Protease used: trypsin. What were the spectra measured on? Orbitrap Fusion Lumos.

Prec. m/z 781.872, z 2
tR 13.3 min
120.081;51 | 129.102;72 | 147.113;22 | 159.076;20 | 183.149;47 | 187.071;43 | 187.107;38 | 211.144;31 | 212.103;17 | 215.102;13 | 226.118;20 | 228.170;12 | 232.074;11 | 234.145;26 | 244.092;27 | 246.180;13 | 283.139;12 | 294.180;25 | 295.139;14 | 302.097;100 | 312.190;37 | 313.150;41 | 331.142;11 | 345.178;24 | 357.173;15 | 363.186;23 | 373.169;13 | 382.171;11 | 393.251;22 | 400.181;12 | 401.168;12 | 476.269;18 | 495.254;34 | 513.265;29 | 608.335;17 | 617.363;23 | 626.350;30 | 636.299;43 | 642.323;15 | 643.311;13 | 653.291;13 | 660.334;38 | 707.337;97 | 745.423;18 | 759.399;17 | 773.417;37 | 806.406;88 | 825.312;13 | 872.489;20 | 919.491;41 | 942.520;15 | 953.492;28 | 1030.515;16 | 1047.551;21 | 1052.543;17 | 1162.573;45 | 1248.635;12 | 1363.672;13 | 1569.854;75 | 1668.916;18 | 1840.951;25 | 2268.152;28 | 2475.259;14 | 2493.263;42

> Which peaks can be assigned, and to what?
y1 147.113; y2 234.145; y3 363.186; y4 476.269; y5 636.299; y6 707.337; y7 806.406; y8 919.491; y9 1047.551; y10 1162.573; b2 187.071; b3 302.097; b4 401.168; y1-H2O 129.102; y3-H2O 345.178; y9-NH3 1030.515; a2 159.076; a4 373.169; int. VAC[Carbamidomethyl] 331.142

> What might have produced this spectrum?
GEDVDQLVAC[Carbamidomethyl]IESK
Chance of being right: 99%

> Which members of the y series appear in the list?
y1, y2, y3, y4, y5, y6, y7, y8, y9 and y10.

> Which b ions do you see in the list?
b2, b3 and b4.